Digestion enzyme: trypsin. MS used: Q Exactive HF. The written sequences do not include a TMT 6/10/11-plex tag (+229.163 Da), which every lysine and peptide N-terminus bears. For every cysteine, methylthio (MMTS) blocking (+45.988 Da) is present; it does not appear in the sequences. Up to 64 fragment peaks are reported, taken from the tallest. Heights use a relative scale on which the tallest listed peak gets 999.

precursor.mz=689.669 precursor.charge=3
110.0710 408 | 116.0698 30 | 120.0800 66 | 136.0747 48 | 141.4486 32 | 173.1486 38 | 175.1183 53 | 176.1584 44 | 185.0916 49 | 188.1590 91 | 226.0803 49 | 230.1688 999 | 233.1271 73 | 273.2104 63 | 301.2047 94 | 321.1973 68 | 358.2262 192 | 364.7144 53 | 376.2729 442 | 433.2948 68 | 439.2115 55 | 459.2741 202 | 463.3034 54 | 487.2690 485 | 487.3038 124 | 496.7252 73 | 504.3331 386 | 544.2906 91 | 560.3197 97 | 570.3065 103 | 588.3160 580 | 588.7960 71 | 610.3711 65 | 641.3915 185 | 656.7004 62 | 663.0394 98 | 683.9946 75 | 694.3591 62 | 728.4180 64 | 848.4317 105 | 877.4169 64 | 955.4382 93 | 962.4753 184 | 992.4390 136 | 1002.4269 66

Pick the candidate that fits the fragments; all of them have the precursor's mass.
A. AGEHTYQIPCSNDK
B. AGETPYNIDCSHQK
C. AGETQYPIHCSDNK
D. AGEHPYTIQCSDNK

Choose B, AGETPYNIDCSHQK. For the b and y ions, the match counts are 4 for A, 16 for B, 5 for C and 4 for D.

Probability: 99%
Marked peaks: 376.2729: y1; 504.3331: y2; 641.3915: y3; 321.1973: y3++; 728.4180: y4; 364.7144: y4++; 877.4169: y5; 439.2115: y5++; 992.4390: y6; 496.7252: y6++; 301.2047: b1; 358.2262: b2; 487.2690: b3; 588.3160: b4; 848.4317: b6; 962.4753: b7; 487.3038: y2-NH3; 570.3065: b4-H2O; 273.2104: a1; 459.2741: a3; 560.3197: a4; 683.9946: precursor-NH3+++; 110.0710: Imm-H; 136.0747: Imm-Y; 230.1688: cleaved tag